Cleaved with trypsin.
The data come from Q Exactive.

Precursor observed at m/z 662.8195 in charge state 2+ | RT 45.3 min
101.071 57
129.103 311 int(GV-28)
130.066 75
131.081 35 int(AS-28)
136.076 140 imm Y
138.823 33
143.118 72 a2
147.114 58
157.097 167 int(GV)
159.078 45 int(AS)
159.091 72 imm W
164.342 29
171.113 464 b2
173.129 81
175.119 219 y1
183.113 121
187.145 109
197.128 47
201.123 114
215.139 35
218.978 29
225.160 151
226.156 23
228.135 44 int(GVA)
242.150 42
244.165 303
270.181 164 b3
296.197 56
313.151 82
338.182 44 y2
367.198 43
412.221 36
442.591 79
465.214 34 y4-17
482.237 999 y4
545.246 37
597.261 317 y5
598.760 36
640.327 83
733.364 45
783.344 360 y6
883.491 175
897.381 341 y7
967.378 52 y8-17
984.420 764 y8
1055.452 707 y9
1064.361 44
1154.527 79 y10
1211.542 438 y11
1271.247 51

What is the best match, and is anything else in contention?
1. IGVASNWDGSYR (confident, 99%)

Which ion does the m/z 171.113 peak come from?
That peak, m/z 171.113, is b2: the first 2 residues (IG), charge 1+.